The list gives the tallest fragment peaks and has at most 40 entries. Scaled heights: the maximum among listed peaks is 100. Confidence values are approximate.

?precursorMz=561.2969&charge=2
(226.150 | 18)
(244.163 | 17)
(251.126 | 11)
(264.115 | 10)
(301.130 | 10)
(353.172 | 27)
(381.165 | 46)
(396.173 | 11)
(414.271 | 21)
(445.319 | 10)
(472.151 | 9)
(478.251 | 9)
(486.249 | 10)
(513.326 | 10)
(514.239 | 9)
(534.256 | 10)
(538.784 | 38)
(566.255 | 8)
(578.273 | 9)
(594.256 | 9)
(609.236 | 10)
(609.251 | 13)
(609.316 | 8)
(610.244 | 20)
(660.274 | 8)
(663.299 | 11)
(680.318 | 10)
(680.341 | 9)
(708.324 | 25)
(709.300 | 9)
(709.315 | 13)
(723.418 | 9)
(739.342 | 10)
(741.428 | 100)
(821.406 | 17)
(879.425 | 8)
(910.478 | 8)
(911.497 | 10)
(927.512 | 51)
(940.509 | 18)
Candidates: {"(cam)-HWGGNVLGPK": "55%", "H(cam)WGGNVLGPK": "35%"}
The fragments leave the site open.
Taxon: Homo sapiens
Observed mass: 1120.579 Da
Explained peaks for the first candidate: 741.428: y8, 927.512: y9, 381.165: b2, 353.172: a2, 708.324: b6, 414.271: y4, 821.406: b7, 244.163: y2, 609.251: b5, 301.130: int(WGG), 910.478: y9-NH3

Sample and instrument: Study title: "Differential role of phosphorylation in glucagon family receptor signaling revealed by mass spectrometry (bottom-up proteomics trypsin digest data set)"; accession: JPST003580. The sample analysed here came from Homo sapiens. Conditions of this sample: strain: FreeStyle 293-F; material: cells; treatment: vehicle (DMSO); time: 10 min. Protein digestion was performed with trypsin.